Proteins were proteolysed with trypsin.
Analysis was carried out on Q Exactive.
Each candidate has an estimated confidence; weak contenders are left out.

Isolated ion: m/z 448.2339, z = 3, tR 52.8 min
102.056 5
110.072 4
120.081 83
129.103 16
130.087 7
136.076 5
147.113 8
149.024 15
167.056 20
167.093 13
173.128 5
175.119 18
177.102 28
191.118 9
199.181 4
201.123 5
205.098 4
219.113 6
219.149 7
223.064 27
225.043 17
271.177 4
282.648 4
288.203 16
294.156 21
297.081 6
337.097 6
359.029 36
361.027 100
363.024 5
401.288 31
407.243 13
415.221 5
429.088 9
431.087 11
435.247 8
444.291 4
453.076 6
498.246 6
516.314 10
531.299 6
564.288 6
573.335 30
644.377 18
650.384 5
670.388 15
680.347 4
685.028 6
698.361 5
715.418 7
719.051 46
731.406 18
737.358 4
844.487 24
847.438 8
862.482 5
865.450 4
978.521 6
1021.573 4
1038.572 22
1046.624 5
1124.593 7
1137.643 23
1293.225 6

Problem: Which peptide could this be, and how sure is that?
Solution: FAFDFALKNNR
Est. probability: 0.99
Alternatives: none found

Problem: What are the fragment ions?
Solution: 120.081 [immonium F]; 175.119 [y1]; 644.377 [y5]; 191.118 [a2]; 715.418 [y6]; 1124.593 [y9]; 531.299 [y4]; 219.113 [b2]; 862.482 [y7]